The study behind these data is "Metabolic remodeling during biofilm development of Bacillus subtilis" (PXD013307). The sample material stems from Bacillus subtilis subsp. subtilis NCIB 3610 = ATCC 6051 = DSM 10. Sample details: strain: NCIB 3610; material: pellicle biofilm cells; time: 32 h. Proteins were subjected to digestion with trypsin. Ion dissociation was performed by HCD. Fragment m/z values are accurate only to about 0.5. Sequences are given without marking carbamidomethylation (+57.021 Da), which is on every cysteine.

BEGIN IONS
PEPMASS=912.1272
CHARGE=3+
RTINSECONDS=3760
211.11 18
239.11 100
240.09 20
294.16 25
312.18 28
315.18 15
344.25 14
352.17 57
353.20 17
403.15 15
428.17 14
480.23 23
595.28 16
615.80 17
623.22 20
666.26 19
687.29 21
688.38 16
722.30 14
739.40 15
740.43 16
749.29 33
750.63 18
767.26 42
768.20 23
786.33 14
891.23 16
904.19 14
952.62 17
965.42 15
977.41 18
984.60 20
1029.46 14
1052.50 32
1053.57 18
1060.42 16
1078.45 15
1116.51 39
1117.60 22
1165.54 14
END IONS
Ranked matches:
- THLQDATPLTLGQEISGWVHM[Oxidation]LDR: confident
Modified residues: oxidation on M21 | Cleavages seen: 13 of 23 | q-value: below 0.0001 | Protein: Fumarate hydratase class II (fumC, P07343) | Location: 185-208 | Taxon: Bacillus subtilis | Measured neutral mass: 2733.360 Da | Stretches of unproven order: T1-H2, P8-L9, L11-I15, G17-W18, H20-M21, L22-R24
Assignments: a2 = 211.11; b2 = 239.11; y5^2 = 344.25; b3 = 352.17; b3 M+1 = 353.20; y3 = 403.15; b4 = 480.23; b5 = 595.28; b12-H2O^2 or y10^2 = 615.80; b6 = 666.26; y5 = 687.29; b7-H2O = 749.29; b7 = 767.26; b7 M+1 = 768.20; y6 = 786.33; b9 = 977.41; y17^2 = 984.60; y8 = 1029.46; b10 = 1078.45; y9 = 1116.51; y9 M+1 = 1117.60